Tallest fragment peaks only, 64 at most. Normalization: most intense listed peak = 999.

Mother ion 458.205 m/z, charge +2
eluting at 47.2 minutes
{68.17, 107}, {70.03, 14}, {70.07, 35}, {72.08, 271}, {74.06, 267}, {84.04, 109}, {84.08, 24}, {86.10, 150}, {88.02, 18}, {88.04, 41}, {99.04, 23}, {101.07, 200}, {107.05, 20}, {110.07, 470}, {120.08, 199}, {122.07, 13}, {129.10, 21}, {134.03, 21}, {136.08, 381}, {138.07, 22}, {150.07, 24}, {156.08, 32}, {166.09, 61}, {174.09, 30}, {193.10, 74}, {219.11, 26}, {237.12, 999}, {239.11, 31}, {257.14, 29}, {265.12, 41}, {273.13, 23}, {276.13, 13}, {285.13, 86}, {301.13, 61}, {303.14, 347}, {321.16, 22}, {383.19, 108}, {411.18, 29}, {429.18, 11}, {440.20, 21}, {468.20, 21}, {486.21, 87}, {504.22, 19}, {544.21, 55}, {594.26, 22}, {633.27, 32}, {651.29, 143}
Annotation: 166.09 [y1], 303.14 [y2], 594.26 [y5], 651.29 [y6], 265.12 [b2], 285.13 [y2-H2O], 633.27 [y6-H2O], 74.06 [a1], 237.12 [a2], 429.18 [internal SGFH], 110.07 [immonium H], 120.08 [immonium F], 136.08 [immonium Y]
Suggested sequence: TYGSGFHF
Assignment confidence: good, 95%
Elemental formula: C44H54N10O12
Matched intensity: 63%
Cleavages seen: 4 of 7
From protein: EEF1A lysine methyltransferase 4 (EEF1AKMT4, P0DPD7)
Position in protein: 199-206
Taxon: Homo sapiens
Neutral mass: 914.395 Da

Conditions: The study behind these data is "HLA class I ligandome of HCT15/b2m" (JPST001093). Source organism: Homo sapiens. The peptides went into the measurement without being digested by a protease. The peptides were measured on Q Exactive.